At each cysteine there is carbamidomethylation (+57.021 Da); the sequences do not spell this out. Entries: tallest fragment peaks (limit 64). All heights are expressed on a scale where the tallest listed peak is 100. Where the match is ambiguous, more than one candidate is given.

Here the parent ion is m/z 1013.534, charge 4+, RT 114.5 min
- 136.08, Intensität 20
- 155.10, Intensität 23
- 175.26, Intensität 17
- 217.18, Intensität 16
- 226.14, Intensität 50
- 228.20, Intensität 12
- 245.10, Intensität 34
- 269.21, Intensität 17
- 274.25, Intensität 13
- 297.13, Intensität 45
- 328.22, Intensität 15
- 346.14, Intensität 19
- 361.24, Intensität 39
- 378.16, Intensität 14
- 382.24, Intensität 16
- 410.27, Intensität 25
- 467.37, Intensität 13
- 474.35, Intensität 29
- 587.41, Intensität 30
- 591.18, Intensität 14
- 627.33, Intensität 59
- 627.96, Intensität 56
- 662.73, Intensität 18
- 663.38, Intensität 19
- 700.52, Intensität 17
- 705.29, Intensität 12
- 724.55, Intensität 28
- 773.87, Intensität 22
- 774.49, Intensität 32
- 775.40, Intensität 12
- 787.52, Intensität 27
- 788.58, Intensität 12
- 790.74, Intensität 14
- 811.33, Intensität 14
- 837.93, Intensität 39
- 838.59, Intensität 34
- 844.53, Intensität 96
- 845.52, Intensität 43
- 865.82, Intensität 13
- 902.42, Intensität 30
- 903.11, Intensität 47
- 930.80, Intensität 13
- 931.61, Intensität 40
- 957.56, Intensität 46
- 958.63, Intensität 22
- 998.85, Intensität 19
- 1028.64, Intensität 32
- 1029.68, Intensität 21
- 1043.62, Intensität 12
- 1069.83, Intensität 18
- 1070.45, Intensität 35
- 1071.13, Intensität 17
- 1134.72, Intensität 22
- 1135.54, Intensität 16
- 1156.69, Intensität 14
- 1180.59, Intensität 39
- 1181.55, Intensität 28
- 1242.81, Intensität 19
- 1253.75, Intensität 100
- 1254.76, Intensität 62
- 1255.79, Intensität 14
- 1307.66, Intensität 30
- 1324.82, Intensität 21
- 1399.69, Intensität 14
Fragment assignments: 136.08 -> Y immonium | 175.26 -> y1 | 274.25 -> y2 | 361.24 -> y3 | 474.35 -> y4 | 587.41 -> y5 | 591.18 -> b10++ | 627.33 -> y13++ or b5-NH3 | 700.52 -> y6 | 724.55 -> b13++ | 773.87 -> b14++ | 787.52 -> y7 | 788.58 -> y7 isotope | 790.74 -> b21+++ | 838.59 -> b15++ | 844.53 -> y8 | 845.52 -> y8 isotope | 903.11 -> b16++ | 931.61 -> b17++ | 957.56 -> y9 | 958.63 -> y9 isotope | 1028.64 -> y10 | 1029.68 -> y10 isotope | 1043.62 -> b9 | 1070.45 -> b19++ | 1156.69 -> y12 | 1180.59 -> b10 | 1181.55 -> b10 isotope | 1253.75 -> y13 | 1254.76 -> y13 isotope | 1307.66 -> b23++ | 1324.82 -> y14 | 1399.69 -> b25++
Ranking:
  RLNLFQLSAHPGIVQ[Deamidated]EGYDETDEIAPGAALGSLLLSVR: 50%
  RLN[Deamidated]LFQLSAHPGIVQEGYDETDEIAPGAALGSLLLSVR: 20%
  RLNLFQ[Deamidated]LSAHPGIVQEGYDETDEIAPGAALGSLLLSVR: 10%
Neutral mass: 4050.107 Da

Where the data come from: Source organism: Salmonella phage SPN3US. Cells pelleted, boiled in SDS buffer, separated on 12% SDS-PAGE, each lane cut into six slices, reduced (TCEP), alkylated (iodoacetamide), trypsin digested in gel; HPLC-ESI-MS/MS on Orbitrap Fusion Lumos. Conditions of this sample: material: cells; medium: M9CA medium with glucose. Enzyme used for proteolysis: trypsin. For these measurements the instrument was Orbitrap Fusion Lumos. Fragment masses are of low resolution, good to about 0.5 m/z.